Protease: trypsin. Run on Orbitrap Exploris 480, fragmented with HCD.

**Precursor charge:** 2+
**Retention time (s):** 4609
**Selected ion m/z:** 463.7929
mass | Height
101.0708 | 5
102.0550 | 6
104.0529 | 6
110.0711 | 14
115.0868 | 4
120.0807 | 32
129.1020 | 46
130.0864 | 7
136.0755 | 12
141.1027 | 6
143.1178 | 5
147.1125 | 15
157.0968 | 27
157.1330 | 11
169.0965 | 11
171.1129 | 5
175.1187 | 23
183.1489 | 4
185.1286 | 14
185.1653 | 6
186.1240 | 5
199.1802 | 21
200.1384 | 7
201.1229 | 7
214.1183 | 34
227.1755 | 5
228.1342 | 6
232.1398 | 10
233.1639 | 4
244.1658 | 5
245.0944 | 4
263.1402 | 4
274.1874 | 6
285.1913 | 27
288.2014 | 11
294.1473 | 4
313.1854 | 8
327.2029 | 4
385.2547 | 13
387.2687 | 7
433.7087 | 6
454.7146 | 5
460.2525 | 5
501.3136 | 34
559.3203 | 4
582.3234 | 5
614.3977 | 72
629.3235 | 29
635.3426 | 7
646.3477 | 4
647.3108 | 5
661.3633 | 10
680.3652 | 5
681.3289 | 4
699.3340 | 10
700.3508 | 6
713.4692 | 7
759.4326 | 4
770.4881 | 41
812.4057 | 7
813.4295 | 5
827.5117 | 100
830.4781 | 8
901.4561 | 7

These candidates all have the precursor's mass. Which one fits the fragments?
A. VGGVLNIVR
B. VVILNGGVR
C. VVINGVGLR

Option A: VGGVLNIVR.

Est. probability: 0.99
Marked peaks: y1+ +R 175.1187, y2+ +V 274.1874, y3+ +I 387.2687, y4+ +N 501.3136, y5+ +L 614.3977, y6+ +V 713.4692, y7+ +G 770.4881, y8+ +G 827.5117, b2+ +VG 157.0968, b3+ +G 214.1183, b4+ +V 313.1854, a2+ 129.1020, a3+ 186.1240, a4+ 285.1913, int(LN-CO) 200.1384, int(LN) 228.1342, int(VLN) 327.2029